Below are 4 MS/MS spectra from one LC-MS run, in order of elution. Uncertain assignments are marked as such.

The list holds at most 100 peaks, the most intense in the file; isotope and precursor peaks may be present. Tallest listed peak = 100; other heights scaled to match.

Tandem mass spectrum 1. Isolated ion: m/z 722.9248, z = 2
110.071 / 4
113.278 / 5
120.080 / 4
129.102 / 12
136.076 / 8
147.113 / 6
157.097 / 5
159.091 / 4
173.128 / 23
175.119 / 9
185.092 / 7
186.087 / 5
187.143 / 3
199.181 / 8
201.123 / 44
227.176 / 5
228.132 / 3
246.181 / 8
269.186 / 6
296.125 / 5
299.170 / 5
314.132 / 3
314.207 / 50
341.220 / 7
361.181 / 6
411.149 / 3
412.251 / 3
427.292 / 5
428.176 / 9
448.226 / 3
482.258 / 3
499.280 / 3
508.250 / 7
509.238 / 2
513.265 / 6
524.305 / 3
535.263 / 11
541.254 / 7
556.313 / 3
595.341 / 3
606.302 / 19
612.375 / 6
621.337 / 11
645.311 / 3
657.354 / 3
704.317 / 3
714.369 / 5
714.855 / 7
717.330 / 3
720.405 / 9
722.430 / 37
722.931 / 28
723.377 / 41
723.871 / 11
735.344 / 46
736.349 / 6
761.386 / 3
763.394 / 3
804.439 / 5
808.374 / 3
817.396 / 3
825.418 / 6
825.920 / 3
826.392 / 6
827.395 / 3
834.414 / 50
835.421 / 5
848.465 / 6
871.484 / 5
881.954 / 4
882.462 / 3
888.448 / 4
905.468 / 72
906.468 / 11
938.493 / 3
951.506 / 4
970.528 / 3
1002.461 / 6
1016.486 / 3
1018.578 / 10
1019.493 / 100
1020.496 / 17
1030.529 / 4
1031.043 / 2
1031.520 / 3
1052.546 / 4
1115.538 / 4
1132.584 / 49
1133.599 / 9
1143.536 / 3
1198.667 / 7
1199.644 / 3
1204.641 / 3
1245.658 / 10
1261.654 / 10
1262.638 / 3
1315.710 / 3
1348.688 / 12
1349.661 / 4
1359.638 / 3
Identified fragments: no ion series assigned
Possible peptides: no reliable match

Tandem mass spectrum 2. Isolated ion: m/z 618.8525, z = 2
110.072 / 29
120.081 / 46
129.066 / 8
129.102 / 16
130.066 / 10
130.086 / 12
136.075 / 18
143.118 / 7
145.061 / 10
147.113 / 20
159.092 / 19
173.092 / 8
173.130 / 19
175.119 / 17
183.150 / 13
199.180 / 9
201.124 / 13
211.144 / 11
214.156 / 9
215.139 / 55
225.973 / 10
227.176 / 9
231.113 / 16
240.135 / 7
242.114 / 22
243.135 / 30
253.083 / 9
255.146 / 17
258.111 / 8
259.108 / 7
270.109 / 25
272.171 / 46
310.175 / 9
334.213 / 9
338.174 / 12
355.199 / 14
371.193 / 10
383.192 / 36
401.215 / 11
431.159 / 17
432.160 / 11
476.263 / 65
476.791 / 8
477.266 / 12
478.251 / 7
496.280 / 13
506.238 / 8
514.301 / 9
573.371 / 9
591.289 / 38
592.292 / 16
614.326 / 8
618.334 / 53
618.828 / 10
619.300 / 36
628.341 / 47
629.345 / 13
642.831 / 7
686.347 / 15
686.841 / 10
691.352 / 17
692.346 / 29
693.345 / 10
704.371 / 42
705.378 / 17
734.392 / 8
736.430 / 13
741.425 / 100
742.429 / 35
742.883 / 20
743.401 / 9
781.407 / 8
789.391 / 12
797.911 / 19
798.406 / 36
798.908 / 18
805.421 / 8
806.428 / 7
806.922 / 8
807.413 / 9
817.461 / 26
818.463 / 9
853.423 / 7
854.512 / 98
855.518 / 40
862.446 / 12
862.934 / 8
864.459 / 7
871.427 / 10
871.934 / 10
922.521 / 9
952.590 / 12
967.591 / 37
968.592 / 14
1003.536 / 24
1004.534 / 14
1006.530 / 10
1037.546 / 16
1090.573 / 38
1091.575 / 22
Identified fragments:
mz,ion
145.061,a(1)
175.119,y(1)
242.114,a(2)
255.146,y(2)-NH3
270.109,b(2)
272.171,y(2)
355.199,a(3)
383.192,b(3)
401.215,y(3)
496.280,b(4)
514.301,y(4)
628.341,y(5)
629.345,y(5) iso1
741.425,y(6)
742.429,y(6) iso1
854.512,y(7)
855.518,y(7) iso1
967.591,y(8)
968.592,y(8) iso1
Possible peptides:
- [Carbamidomethyl]-DPIILNLEPR | medium, 80%
- D[Carbamidomethyl]PIILNLEPR | very low, 10%
Positional isomers that this scan does not fully resolve.

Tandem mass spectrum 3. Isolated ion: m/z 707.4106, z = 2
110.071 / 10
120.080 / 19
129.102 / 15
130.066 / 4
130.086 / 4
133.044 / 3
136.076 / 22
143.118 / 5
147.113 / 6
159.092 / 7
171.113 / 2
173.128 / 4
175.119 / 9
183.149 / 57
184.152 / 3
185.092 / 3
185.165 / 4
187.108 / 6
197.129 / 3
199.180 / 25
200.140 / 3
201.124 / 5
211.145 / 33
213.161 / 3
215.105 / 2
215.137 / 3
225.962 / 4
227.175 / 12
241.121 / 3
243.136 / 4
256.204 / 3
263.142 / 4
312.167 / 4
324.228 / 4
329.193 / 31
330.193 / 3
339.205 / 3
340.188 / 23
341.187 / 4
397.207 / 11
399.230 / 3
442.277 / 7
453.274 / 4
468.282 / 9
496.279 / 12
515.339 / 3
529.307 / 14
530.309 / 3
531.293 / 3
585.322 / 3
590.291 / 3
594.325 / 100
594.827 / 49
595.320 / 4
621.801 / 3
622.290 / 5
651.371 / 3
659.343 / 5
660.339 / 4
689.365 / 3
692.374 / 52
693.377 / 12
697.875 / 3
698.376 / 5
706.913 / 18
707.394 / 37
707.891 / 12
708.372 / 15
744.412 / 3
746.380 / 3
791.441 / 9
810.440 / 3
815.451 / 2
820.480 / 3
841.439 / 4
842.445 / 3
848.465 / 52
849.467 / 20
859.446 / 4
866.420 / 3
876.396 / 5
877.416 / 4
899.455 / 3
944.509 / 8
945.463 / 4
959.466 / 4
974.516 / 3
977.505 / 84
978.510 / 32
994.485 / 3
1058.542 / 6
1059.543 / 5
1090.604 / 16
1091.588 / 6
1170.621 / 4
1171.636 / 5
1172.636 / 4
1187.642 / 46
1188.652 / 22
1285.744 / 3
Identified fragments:
mz,ion
136.076,imm Y
173.128,int(SI-CO)
175.119,y(1)
183.149,int(LP-CO)
184.152,int(LP-CO) iso1
199.180,a(2)
201.124,int(SI)
211.145,int(LP)
215.137,int(IE-CO)
227.175,b(2)
243.136,int(IE)
312.167,y(3)-NH3
324.228,b(3)
329.193,y(3)
330.193,y(3) iso1
340.188,int(PIE)
341.187,int(PIE) iso1
397.207,int(PIEG)
442.277,y(4)
453.274,int(LPIE)
496.279,int(PIEGV)
529.307,y(5)
530.309,y(5) iso1
585.322,y(11)-H2O++
594.325,y(11)++
594.827,y(11)++ iso1
659.343,int(PIEGVY)
692.374,y(6)
693.377,y(6) iso1
791.441,y(7)
848.465,y(8)
849.467,y(8) iso1
977.505,y(9)
978.510,y(9) iso1
1170.621,y(11)-NH3
1187.642,y(11)
1188.652,y(11) iso1
Possible peptides:
- LLPIEGVYSIPGR | high, 99%
Specificity: one end was not made by the enzyme
Residues whose order the peaks leave open: P11-G12

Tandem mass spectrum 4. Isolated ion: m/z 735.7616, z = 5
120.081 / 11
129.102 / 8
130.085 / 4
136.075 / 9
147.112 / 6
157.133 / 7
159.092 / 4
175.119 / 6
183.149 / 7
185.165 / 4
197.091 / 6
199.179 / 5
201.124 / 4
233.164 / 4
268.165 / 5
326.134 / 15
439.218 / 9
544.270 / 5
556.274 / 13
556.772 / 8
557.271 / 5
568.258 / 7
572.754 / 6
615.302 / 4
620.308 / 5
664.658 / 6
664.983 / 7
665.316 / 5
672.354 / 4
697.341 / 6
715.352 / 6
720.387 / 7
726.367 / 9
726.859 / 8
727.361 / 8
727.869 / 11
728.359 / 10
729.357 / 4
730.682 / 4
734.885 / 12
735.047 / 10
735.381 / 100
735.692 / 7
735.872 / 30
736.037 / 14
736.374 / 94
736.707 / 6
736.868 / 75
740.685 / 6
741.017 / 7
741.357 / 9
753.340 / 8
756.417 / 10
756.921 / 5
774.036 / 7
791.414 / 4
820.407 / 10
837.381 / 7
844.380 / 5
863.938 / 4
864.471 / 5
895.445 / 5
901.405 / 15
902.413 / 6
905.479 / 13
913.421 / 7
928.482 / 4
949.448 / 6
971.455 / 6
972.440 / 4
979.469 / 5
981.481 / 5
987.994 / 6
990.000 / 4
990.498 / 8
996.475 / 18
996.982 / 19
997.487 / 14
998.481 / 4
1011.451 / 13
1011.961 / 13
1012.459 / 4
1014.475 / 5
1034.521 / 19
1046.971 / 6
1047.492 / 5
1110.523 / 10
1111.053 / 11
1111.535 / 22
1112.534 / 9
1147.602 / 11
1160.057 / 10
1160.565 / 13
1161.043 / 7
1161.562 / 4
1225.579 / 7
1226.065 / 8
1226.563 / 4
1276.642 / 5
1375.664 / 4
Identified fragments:
mz,ion
120.081,imm F
129.102,y(1)-H2O
130.085,y(1)-NH3
147.112,y(1)
201.124,y(2)-NH3
268.165,int(PLG)
544.270,y(5)
556.274,y(11)++
556.772,y(11)++ iso1
557.271,y(11)++ iso2
620.308,b(12)++
664.658,b(19)+++
727.869,y(14)++
740.685,b(21)+++
741.017,b(21)+++ iso1
741.357,b(21)+++ iso2
844.380,y(8)
901.405,y(9)
902.413,y(9) iso1
979.469,b(10)
996.475,b(19)++
996.982,b(19)++ iso1
997.487,b(19)++ iso2
1014.475,y(10)
1110.523,b(21)++
1111.535,y(11)
1112.534,y(11) iso1
1160.057,b(22)++
1160.565,b(22)++ iso1
1225.579,b(23)++
Possible peptides:
- AFITHAGSHGLFEGLC[Carbamidomethyl]HGVPMVMLPLGGDQPDNAK with an M+1 precursor | fairly high, 90%
Residues whose order the peaks leave open: A1-G10, L11-F12, E13-V19, P20-M21, G28-Q30, P31-A34

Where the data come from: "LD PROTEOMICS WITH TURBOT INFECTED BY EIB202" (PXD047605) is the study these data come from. Sampled organism(s): Scophthalmus maximus. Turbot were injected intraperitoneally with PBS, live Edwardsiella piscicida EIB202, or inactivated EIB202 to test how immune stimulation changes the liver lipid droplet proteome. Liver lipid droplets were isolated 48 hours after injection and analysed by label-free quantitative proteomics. Recorded for this sample: material: liver lipid droplets; time: 48 hours post-injection; treatment: PBS injection (control). Proteolysis was carried out with trypsin. MS/MS on Q Exactive HF, fragmentation by HCD.